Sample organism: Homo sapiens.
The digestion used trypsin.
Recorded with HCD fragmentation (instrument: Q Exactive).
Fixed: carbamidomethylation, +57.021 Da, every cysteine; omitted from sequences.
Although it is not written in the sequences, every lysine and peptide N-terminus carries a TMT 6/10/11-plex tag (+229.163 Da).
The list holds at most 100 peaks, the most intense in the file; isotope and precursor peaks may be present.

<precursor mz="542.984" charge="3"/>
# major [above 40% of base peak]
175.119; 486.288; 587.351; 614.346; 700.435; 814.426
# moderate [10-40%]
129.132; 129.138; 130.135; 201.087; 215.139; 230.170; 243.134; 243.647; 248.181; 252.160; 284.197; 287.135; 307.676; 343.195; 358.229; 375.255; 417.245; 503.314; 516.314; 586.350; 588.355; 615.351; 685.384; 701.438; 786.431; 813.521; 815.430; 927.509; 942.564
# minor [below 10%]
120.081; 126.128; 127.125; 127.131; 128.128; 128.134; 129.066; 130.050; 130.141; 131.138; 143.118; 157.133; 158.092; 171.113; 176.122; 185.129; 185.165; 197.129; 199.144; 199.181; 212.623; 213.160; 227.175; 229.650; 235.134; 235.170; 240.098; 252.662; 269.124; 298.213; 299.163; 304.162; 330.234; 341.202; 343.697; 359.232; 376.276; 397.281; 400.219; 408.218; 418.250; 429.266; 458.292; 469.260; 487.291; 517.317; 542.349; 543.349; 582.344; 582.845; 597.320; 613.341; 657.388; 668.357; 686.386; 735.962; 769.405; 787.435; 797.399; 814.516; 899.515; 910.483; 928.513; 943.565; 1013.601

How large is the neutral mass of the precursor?
In daltons, 1625.930, from (m/z − 1.00728) × 3.

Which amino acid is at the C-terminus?
R (arginine).

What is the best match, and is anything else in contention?
1. QQQAELLAVIER, 0.99

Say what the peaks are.
mz,ion
126.13,reporter ion
127.13,reporter ion
127.13,reporter ion
128.13,reporter ion
128.13,reporter ion
129.13,reporter ion
129.14,reporter ion
130.14,reporter ion
130.14,reporter ion
131.14,reporter ion
143.12,internal AV-CO
157.13,internal LA-CO
158.09,y1-NH3
171.11,internal AV
175.12,y1
176.12,y1 13C
185.13,internal LA
185.17,internal VI-CO
199.18,internal LL-CO
201.09,internal AE
213.16,internal VI
215.14,internal EL-CO
227.18,internal LL
230.17,tag ion
243.13,internal EL
284.20,internal LAV
287.14,y2-NH3
298.21,internal LLA
304.16,y2
330.23,a1
358.23,b1
359.23,b1 13C
397.28,internal LLAV
400.22,y3-NH3
417.25,y3
418.25,y3 13C
458.29,a2
469.26,b2-NH3
486.29,b2
487.29,b2 13C
516.31,y4
517.32,y4 13C
586.35,a3
587.35,y5
588.36,y5 13C
597.32,b3-NH3
614.35,b3
615.35,b3 13C
657.39,a4
668.36,b4-NH3
685.38,b4
686.39,b4 13C
700.44,y6
701.44,y6 13C
786.43,a5
787.44,a5 13C
797.40,b5-NH3
813.52,y7
814.43,b5
815.43,b5 13C
899.52,a6
910.48,b6-NH3
927.51,b6
928.51,b6 13C
942.56,y8
943.57,y8 13C
1013.60,y9

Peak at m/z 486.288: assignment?
What appears at m/z 486.288 is b2, namely the first 2 residues (QQ), charge 1+.